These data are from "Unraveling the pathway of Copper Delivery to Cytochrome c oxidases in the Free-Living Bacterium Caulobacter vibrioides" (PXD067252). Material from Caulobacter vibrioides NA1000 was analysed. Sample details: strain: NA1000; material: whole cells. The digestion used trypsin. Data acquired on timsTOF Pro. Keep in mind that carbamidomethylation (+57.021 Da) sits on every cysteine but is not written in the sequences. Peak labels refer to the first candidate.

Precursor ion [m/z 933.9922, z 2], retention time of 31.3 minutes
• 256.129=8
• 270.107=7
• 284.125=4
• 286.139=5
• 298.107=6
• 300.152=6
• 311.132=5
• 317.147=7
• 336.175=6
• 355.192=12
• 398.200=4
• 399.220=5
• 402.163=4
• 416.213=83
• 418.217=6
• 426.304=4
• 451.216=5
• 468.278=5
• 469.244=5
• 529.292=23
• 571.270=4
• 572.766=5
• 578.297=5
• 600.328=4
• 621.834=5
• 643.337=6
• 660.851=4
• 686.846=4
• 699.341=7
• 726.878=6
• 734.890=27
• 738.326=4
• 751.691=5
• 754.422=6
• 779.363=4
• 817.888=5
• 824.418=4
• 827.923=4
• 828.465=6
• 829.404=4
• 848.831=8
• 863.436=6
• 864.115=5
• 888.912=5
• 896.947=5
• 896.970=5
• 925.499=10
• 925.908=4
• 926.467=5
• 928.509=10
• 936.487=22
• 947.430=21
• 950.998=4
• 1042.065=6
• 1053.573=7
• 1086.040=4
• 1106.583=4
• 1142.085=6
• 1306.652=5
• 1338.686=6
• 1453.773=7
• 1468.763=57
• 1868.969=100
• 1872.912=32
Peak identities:
m/z 416.21: y4
m/z 529.29: y5 +L
m/z 600.33: y6 +A
m/z 928.51: y10
m/z 621.83: y13²⁺ +KGE
m/z 1468.76: y15 +PE
m/z 734.89: y15²⁺
m/z 827.92: y17²⁺ +AD
m/z 399.22: b4
m/z 1338.69: b14
m/z 398.20: y4-H2O
m/z 660.85: b14-H2O²⁺
m/z 925.50: precursor-NH3²⁺
m/z 270.11: PDG internal
m/z 284.13: ADP internal
m/z 286.14: VAD internal
Peptide matches:
1) LVADPEKGESGALALPDGK - 0.90
Modified residues: none | Formula: C81H135N21O29 | Theoretical neutral mass: 1865.9735 Da | Error: -1.9 ppm | Intensity explained: 38% | Bond coverage: 7 of 18 | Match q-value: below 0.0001 | Source protein: Non-motile and phage-resistance protein (pleC, P37894) | Protein positions: 189-207 | Observed mass: 1865.970 Da | Residues the ladder does not order: L1-V2, A3-D4, P5-E6, K7-E9, S10-L13, P16-K19